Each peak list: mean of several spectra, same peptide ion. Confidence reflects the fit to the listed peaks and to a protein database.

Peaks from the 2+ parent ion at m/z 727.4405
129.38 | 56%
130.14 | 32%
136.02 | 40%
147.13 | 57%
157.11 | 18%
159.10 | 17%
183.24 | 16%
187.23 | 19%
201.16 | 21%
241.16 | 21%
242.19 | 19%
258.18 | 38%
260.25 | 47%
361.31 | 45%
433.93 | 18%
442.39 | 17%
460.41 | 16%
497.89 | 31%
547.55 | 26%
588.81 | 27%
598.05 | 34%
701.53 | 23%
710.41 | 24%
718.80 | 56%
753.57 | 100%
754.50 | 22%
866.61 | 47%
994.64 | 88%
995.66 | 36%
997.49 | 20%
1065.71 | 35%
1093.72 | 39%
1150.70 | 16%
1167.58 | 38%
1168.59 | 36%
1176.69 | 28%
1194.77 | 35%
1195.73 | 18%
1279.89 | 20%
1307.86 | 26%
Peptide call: RPILTGDLQVTLK [high]
Molecular formula: C65H116N18O19; Share of listed intensity explained: 63%; Backbone bonds with an ion: 6 of 12; Order not fixed by the main ion series: R1-D7
Annotated peaks:
147.13: y1
260.25: y2
361.31: y3
433.93: b8++
442.39: y4-H2O
460.41: y4
497.89: b9++
547.55: b10++
598.05: b11++
701.53: y6
718.80: prec-H2O++
753.57: b7
754.50: b7 iso1
866.61: b8
994.64: b9
995.66: b9 iso1
1093.72: b10
1176.69: b11-H2O
1194.77: b11
1195.73: b11 iso1
1279.89: a12 or y12-H2O
1307.86: b12

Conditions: The biological material was derived from Zea mays. Precursor fragmentation: HCD. Fragments were measured at unit resolution, so match them within 0.5 m/z.